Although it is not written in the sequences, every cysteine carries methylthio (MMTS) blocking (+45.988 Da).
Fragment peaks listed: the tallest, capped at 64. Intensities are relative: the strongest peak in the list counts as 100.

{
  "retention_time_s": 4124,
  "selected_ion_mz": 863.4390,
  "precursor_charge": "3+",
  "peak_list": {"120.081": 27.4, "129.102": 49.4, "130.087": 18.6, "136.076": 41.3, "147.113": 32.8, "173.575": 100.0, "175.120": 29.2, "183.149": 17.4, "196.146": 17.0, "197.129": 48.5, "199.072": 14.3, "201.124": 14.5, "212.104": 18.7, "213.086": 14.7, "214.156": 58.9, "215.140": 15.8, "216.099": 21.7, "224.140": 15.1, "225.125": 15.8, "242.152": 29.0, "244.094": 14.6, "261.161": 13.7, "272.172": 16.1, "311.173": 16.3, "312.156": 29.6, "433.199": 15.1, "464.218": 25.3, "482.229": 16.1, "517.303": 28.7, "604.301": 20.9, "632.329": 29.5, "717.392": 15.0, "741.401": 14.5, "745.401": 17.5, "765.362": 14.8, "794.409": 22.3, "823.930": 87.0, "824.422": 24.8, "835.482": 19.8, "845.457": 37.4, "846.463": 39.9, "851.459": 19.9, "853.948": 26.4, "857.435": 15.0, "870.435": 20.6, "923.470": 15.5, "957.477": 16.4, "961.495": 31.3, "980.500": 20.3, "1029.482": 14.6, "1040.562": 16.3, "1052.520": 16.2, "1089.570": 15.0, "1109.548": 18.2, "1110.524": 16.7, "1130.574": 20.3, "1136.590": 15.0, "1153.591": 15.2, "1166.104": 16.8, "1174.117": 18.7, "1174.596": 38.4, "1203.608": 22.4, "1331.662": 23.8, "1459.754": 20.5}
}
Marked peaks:
mz,ion
147.113,y1
517.303,y4
632.329,y5
846.463,y7
961.495,y8
1089.570,y9
1203.608,y10
1331.662,y11
794.409,y13(2+)
1130.574,y19(2+)
242.152,b2
129.102,y1-H2O
130.087,y1-NH3
224.140,b2-H2O
225.125,b2-NH3
311.173,b3-H2O
312.156,b3-NH3
870.435,b8-H2O
741.401,b13-H2O(2+)
214.156,a2
857.435,precursor-H2O(3+)
Peptide call: QLSSTIEELKQQNQDTLDQLEK
Certainty: 99%
Modifications: none
Formula: C108H182N30O43
Calculated monoisotopic mass: 2587.2977 Da
Precursor error: -1.0 ppm
Explained intensity: 35%
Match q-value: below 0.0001
Order taken from the database: Q1-L2, S4-L9, K10-Q11, T16-L17, Q19-E21

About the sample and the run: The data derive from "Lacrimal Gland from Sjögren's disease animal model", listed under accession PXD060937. This one is from Mus musculus. Recorded for this sample: material: lacrimal gland; strain: BALB/c; health: healthy control; time: 38 weeks of age; extract: urea lysate, S-Trap tryptic digest. Protease for the digest: trypsin. Instrument: Orbitrap Fusion ETD; fragmentation: HCD.